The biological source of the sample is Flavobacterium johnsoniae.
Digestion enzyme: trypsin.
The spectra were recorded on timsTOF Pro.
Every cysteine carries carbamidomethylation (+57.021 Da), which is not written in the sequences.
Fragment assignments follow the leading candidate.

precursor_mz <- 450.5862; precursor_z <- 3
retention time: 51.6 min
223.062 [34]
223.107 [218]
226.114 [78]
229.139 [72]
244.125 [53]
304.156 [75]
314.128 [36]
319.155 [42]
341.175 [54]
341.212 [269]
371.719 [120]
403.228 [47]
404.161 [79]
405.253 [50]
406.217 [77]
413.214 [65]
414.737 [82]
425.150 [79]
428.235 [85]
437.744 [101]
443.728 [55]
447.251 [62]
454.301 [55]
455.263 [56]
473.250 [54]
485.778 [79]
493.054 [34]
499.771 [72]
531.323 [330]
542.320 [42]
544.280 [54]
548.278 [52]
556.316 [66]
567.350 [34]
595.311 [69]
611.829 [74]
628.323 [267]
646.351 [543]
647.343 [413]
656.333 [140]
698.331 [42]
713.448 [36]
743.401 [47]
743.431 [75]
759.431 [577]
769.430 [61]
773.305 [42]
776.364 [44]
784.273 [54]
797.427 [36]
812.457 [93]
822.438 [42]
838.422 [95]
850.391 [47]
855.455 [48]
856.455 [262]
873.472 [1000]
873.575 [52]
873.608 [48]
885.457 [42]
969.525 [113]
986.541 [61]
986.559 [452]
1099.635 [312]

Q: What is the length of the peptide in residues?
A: Number of residues: 11.

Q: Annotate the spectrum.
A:
  304.156 y2 +ER
  403.228 y3 +V
  531.323 y4 +K
  646.351 y5 +D
  759.431 y6 +I
  873.472 y7 +N
  986.559 y8 +I
  1099.635 y9 +I
  855.455 y7-18
  856.455 y7-17
  428.235 y7-18(2+)
  969.525 y8-17
  223.107 a2
  454.301 int(IINI)

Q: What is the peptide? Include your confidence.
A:
1) SYIINIDKVER	99%